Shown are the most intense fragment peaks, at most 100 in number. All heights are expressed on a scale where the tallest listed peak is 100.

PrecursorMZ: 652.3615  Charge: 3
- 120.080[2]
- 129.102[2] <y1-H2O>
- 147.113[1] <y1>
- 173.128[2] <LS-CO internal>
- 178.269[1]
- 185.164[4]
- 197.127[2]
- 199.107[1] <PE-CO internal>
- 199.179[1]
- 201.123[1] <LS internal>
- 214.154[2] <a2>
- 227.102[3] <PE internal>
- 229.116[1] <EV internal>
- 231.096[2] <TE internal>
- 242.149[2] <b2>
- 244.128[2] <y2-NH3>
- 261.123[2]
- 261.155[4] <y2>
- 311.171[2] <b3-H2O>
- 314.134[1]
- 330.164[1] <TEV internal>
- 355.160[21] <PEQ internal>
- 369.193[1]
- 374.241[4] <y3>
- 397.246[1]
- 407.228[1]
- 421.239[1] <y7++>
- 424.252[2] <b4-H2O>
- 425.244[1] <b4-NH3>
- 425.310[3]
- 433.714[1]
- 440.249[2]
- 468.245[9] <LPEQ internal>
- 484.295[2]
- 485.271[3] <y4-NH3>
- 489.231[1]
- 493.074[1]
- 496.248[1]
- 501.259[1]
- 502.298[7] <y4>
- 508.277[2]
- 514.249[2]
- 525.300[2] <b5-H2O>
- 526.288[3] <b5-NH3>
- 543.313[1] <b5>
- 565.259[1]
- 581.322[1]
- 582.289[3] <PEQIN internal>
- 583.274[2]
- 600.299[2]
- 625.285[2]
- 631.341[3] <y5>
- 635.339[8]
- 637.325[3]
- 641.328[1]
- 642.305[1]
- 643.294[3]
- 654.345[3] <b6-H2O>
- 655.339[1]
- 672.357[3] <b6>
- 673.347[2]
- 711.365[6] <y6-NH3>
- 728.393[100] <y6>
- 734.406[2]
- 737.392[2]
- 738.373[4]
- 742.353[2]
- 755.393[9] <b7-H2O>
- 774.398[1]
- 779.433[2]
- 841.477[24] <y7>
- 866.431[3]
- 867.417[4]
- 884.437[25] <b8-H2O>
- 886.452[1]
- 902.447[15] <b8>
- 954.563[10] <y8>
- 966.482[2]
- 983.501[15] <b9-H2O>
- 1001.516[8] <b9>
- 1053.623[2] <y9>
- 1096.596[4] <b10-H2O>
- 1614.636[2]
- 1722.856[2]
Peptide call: QLSITETEVLLPEQINK (confident)
Monoisotopic mass: 1954.0623 Da
Cleavages seen: 12 of 16

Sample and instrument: Sample from Staphylococcus aureus. For digestion, trypsin was used. Recorded on Orbitrap Fusion Lumos.